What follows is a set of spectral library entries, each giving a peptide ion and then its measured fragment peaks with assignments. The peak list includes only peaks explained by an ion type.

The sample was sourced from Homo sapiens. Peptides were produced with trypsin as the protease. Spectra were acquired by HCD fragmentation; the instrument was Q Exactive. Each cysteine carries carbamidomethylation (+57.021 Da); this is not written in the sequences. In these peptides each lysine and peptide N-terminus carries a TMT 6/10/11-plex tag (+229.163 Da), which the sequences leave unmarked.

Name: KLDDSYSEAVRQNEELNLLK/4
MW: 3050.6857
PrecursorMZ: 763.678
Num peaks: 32
136.076 71 immonium Y
230.170 598 intact tag
294.218 68 b1^2
376.276 999 y1
408.273 396 b3^2
465.786 699 b4^2
489.360 704 y2
509.303 123 b5^2
590.835 104 b6^2
602.443 188 y3
655.682 71 b13^3
698.699 102 b14^3
698.872 138 b8^2
716.486 204 y4
734.390 298 b9^2
741.715 307 b15^3
759.424 253 p-17^4
759.672 122 p-17^4 13C
779.410 119 b16^3
783.924 76 b10^2
817.423 241 b17^3
828.484 88 y12^2
829.570 129 y5
930.567 131 b4
936.519 69 y14^2
958.618 86 y6
1061.570 227 y16^2
1112.069 152 b15^2
1119.080 115 y17^2
1168.608 86 b16^2
1224.632 103 y19-17^2
1225.632 231 b17^2
Estimated probability: 99%

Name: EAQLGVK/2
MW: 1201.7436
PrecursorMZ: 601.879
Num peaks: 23
200.103 17 AQ internal
230.170 999 intact tag
331.218 291 a1
359.212 462 b1
359.248 28 y1-17
376.275 638 y1
402.255 129 a2
430.250 324 b2
475.344 102 y2
530.311 150 a3
532.366 470 y3
558.308 564 b3
592.873 84 p-18^2
593.370 127 p-17^2
643.397 83 a4
645.450 292 y4
671.394 252 b4
728.413 291 b5
756.485 73 y5-17
773.508 40 y5
799.487 100 a6
827.482 153 b6
844.546 271 y6
Estimated probability: 99%

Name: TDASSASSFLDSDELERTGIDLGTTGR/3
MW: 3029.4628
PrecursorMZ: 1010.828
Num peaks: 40
120.081 123 immonium F
158.092 86 y1-17
175.119 189 y1
230.170 328 intact tag
232.140 64 y2
303.223 78 a1
331.218 150 b1
333.188 64 y3
446.245 506 b2
491.256 115 y5
517.281 151 b3
573.814 163 y11^2
604.343 999 y6
673.336 81 b5-18
691.346 124 b5
694.876 139 y13^2
719.370 102 y7
759.399 498 y14^2
762.381 109 b6
831.402 78 b7-18
849.415 129 b7
860.427 576 y16^2
889.471 155 y9
918.437 172 b8-18
936.447 168 b8
990.520 176 y10
1004.820 169 p-18^3
1065.510 102 b9-18
1083.517 107 b9
1091.538 66 y20^2
1100.012 62 b19^2
1196.596 77 b10
1205.066 86 b21-18^2
1214.072 438 b21^2
1258.636 80 y12-17
1270.618 60 b22^2
1293.118 153 y25^2
1311.627 262 b11
1350.633 77 y26^2
1513.687 150 b13
Estimated probability: 99%

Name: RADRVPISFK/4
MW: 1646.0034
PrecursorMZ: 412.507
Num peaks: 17
120.081 474 immonium F
230.170 735 intact tag
243.483 196 b4^3
286.671 249 b3^2
308.856 302 b6^3
346.552 72 b7^3
356.208 641 b4-17^2
364.721 186 b4^2
376.275 999 y1
405.742 733 b5-17^2
454.269 165 b6-17^2
510.810 129 b7-17^2
523.343 466 y2
554.326 107 b3-18
572.336 77 b3
610.375 688 y3
622.377 114 y9-18^2
Estimated probability: 95%

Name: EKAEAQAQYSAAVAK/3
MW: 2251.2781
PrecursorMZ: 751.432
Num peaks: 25
136.076 81 immonium Y
200.103 51 AQ internal
230.170 608 intact tag
376.275 730 y1
447.312 966 y2
458.778 536 b4^2
494.294 309 b5^2
546.382 484 y3
558.325 999 b6^2
593.845 810 b7^2
617.418 413 y4
649.360 79 b8-17^2
657.873 899 b8^2
688.453 403 y5
739.404 295 b9^2
757.469 77 y6-18
773.913 118 b10-18^2
775.489 521 y6
782.922 319 b10^2
809.933 110 b11-17^2
916.546 110 b4
938.549 250 y7
1049.590 232 y8-17
1115.649 118 b6
1186.684 131 b7
Estimated probability: 99%

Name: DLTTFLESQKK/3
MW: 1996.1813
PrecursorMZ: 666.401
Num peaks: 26
120.081 291 immonium F
230.170 999 intact tag
345.197 491 b1
376.276 504 y1
430.289 113 a2
431.300 57 y3^2
458.281 197 b2
474.816 221 y4^2
539.338 68 y5^2
559.329 164 b3
595.880 56 y6^2
642.367 94 b4-18
660.376 178 b4
669.415 74 y7^2
719.936 52 y8^2
733.533 56 y2
770.464 118 y9^2
779.450 66 a5
789.432 65 b5-18
807.446 212 b5
827.004 86 y10^2
920.535 563 b6
948.624 119 y4
1049.573 114 b7
1077.665 92 y5
1190.755 83 y6
Estimated probability: 99%